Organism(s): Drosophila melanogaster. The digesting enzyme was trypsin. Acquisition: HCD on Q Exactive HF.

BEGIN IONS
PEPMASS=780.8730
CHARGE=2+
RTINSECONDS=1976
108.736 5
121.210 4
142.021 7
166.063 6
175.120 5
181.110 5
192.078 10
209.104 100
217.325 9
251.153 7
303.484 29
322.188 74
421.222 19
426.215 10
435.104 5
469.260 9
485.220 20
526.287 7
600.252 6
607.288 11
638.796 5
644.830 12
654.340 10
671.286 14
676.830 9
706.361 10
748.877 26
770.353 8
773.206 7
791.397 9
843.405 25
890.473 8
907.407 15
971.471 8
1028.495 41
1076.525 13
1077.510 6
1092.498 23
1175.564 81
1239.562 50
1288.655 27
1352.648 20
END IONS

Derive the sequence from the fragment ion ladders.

For the precursor at m/z 780.8730 in charge state 2+, the neutral mass is 1559.731 Da.

From the C-terminus, the y series, with water plus one proton (19.018) as its origin:
y1 175.120: +156.102 = R
y3 485.220: +310.100 = possibly M(+15.99) + Y
y4 600.252: +115.032 = D
y5 671.286: +71.034 = A
y6 770.353: +99.067 = V
y7 907.407: +137.054 = H
y9 1092.498: +185.091 = possibly A + N, or G + Q
y10 1239.562: +147.064 = F
y11 1352.648: +113.086 = L/I
Delta mass, final y ion to intact peptide (MH+): 208.09 = possibly A + H

b ladder (N-terminus first), start = proton (1.007):
b2 209.104: +208.097 = possibly A + H
b3 322.188: +113.084 = L/I
b4 469.260: +147.072 = F
b5 526.287: +57.027 = G
b6 654.340: +128.053 = Q
b7 791.397: +137.057 = H
b8 890.473: +99.076 = V
b10 1076.525: +186.052 = possibly A + D, or E + G
MH+ - H2O - last b ion: 466.20 = residues not identified by this step

These singly charged ions give only part of the sequence: [208.097]LFGQHVAD[310.100]R. Read L as L or I.

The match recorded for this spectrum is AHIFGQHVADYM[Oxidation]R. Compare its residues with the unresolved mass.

- AH: calculated 208.096, observed 208.097
- YM[Oxidation]: calculated 310.099, observed 310.100
Whole peptide: calculated 1559.730 Da, measured 1559.731.

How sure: 99%
Ion assignments:
175.120  y1
485.220  y3
600.252  y4
671.286  y5
770.353  y6
907.407  y7
1092.498  y9
1239.562  y10
1352.648  y11
676.830  y11^2
209.104  b2
322.188  b3
469.260  b4
526.287  b5
654.340  b6
791.397  b7
890.473  b8
1076.525  b10
421.222  y3-CH4SO
607.288  y5-CH4SO
706.361  y6-CH4SO
971.471  y8-CH4SO
1028.495  y9-CH4SO
1175.564  y10-CH4SO
1288.655  y11-CH4SO
644.830  y11-CH4SO^2
181.110  a2
748.877  precursor-CH4SO^2
251.153  int. HI